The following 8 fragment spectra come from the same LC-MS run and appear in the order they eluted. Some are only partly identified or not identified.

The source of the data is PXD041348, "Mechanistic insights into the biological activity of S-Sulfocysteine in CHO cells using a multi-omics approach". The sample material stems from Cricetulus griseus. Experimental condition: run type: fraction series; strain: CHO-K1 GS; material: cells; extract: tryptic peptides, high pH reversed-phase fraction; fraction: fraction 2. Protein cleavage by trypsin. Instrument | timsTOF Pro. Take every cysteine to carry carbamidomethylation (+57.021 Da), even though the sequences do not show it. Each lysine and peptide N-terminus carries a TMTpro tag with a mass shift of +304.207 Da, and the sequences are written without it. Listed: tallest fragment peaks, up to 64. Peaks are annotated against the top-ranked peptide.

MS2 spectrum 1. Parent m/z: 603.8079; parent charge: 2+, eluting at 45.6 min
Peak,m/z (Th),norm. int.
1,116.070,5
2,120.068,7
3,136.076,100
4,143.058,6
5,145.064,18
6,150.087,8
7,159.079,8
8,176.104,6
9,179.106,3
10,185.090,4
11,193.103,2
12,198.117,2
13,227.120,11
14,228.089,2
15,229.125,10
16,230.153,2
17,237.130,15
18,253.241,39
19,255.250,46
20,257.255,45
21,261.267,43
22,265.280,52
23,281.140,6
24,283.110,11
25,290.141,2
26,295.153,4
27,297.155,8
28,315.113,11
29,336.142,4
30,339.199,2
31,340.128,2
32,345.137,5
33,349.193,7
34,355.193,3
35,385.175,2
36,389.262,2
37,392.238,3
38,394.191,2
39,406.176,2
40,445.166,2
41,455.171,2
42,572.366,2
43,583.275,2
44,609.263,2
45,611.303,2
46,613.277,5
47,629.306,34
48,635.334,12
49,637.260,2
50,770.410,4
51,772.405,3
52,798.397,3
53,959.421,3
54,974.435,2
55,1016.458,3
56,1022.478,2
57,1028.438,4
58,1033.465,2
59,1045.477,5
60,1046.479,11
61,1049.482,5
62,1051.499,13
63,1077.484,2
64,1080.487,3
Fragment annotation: 629.306 -> y5, 635.334 -> b4, 798.397 -> b5, 229.125 -> y2-NH3, 136.076 -> immonium Y
Best hit: SADGYYAR
Probability correct: 30%

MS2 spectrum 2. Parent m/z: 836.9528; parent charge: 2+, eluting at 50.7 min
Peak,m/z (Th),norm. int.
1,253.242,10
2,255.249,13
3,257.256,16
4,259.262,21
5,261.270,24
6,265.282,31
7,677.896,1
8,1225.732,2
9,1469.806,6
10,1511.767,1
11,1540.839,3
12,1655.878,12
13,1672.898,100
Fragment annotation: 1225.732 -> b7, 677.896 -> b8++, 1469.806 -> b9, 1540.839 -> b10, 1672.898 -> parent
Best hit: GGSTSVKEDAN
Probability correct: 90%
Calculated mass: 1671.8925 Da | Intensity explained: 47% | Peptide ends: one end was not made by the enzyme

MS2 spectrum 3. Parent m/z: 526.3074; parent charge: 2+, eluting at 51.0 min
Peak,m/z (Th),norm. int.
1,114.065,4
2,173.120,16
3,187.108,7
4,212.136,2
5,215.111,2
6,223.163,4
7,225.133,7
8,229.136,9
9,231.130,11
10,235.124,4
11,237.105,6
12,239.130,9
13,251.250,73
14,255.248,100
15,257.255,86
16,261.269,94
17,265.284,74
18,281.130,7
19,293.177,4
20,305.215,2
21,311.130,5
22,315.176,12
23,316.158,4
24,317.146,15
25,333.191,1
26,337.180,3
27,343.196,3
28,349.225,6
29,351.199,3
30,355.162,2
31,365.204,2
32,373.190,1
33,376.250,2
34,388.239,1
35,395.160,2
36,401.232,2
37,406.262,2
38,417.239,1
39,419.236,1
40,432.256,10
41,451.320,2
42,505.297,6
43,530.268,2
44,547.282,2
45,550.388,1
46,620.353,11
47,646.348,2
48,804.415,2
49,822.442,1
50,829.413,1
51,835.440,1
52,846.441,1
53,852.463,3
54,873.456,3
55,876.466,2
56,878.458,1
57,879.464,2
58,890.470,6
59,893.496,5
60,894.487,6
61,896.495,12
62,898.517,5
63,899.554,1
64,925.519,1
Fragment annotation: 333.191 -> y3, 432.256 -> y4, 547.282 -> y5, 646.348 -> y6, 406.262 -> b1, 620.353 -> b3, 215.111 -> y2-NH3, 315.176 -> y3-H2O, 316.158 -> y3-NH3, 305.215 -> intact tag
Best hit: TVDVTGR
Probability correct: 55%

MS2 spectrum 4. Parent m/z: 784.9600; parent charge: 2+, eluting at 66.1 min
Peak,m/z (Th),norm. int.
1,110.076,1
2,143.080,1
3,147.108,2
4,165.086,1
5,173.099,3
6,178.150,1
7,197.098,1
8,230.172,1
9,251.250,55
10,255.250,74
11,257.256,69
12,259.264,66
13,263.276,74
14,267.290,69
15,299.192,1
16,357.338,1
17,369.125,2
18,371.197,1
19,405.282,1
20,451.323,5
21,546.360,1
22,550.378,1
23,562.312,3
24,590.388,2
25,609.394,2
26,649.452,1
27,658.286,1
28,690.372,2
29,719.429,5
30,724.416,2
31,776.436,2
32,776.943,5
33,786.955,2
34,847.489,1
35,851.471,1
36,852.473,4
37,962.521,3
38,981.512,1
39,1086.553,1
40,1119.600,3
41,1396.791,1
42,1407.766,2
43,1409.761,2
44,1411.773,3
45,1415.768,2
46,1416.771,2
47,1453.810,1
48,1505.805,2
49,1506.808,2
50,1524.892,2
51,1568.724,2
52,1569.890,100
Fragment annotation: 451.323 -> y1, 550.378 -> y2, 649.452 -> y3, 562.312 -> b2, 690.372 -> b4, 1119.600 -> y8-NH3, 405.282 -> a1, 776.436 -> parent-NH3++
Best hit: QEAGTEVVK
Probability correct: 60%

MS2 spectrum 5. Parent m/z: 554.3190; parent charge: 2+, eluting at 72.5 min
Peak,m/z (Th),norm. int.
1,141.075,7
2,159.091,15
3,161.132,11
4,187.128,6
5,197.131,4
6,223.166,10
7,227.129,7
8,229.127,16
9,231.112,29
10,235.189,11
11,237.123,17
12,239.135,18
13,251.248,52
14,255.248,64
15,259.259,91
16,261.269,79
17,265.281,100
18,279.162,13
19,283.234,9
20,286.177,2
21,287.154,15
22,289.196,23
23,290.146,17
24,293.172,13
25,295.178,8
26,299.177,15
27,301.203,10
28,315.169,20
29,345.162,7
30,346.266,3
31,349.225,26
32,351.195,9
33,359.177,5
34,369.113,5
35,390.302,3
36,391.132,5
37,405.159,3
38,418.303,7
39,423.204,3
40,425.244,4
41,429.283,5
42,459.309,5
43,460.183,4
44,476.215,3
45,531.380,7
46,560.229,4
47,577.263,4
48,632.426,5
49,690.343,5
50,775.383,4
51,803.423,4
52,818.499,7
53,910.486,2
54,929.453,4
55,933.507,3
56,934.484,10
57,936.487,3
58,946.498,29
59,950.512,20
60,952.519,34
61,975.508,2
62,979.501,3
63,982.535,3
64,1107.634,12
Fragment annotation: 290.146 -> y2, 476.215 -> y4, 577.263 -> y5, 690.343 -> y6, 418.303 -> b1, 531.380 -> b2, 632.426 -> b3, 818.499 -> b5, 933.507 -> b6, 560.229 -> y5-NH3, 390.302 -> a1, 1107.634 -> parent
Best hit: LLTADDR
Probability correct: 50%

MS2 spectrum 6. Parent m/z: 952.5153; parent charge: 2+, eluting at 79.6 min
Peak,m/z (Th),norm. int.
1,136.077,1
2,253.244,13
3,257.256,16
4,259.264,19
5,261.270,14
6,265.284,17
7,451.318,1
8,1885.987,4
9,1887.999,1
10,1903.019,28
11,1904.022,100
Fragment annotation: 451.318 -> y1, 1904.022 -> parent, 136.077 -> immonium Y
Best hit: QNGIECGGAYVK
Probability correct: 60%

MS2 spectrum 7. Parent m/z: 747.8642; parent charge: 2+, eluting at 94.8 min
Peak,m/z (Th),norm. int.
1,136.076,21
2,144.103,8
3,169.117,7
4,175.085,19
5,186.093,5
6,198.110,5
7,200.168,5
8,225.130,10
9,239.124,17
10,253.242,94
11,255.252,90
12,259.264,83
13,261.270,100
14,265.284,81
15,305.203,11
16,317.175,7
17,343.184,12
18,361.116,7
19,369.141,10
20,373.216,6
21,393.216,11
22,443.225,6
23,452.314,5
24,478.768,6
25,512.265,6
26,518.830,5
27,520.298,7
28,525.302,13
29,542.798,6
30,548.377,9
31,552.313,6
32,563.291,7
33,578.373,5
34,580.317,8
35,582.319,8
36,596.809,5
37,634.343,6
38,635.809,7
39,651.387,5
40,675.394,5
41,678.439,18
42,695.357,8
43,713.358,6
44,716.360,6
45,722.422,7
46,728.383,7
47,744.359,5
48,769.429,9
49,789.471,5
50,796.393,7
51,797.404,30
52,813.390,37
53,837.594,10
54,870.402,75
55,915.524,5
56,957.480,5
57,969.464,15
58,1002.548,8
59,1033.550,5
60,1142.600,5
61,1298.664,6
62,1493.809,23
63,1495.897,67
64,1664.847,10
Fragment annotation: 525.302 -> b2, 582.319 -> b3, 813.390 -> b5, 870.402 -> b6, 969.464 -> b7, 136.076 -> immonium Y
Best hit: GYGCAGVSSVAY
Probability correct: 35%

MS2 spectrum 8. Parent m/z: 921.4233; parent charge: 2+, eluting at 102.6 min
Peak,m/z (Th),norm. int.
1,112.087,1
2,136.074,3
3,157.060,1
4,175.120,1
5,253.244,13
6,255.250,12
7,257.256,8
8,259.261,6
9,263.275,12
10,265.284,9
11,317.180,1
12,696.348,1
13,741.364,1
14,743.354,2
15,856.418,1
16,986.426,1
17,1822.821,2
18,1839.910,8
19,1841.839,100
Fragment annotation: 175.120 -> y1, 743.354 -> y6, 986.426 -> y8, 856.418 -> b4, 1841.839 -> parent, 112.087 -> immonium R-NH3, 136.074 -> immonium Y
Best hit: SWYDNEFGYSNR
Probability correct: 85%
Calculated mass: 1840.8341 Da | Intensity explained: 60% | Peptide ends: one end was not made by the enzyme